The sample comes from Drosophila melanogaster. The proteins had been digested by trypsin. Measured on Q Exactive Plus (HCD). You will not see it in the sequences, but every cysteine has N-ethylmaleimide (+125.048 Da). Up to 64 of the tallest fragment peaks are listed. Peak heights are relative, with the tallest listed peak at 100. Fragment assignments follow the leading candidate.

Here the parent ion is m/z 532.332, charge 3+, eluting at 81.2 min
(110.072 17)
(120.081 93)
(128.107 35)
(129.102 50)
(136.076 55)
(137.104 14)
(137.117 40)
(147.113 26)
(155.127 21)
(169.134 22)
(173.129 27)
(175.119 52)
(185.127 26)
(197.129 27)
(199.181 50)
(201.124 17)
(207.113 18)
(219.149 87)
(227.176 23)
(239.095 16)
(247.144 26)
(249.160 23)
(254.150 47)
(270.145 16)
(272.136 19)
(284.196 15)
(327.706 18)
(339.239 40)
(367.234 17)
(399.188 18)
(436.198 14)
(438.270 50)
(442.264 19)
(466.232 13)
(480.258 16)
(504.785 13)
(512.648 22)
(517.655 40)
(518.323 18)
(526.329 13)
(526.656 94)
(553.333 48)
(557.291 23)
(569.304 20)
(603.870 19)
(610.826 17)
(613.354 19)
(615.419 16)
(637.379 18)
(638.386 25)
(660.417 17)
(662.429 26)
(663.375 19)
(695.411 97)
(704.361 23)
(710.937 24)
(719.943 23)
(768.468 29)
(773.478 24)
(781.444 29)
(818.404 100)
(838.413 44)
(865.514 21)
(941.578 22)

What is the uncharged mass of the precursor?
The neutral mass is 1593.974 Da, from (m/z − 1.00728) × 3.

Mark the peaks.
y1+	175.119
b2+	272.136
b5++	327.706
parent-H2O+++	526.329
parent-NH3+++	526.656
b10++	603.870
y5+	615.419
b5-NH3+	637.379
b11++	660.417
y11++	662.429
b12++	710.937
y12++	719.943
y8+	941.578

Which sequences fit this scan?
RDLLRPTQLIITR (firm, 99%)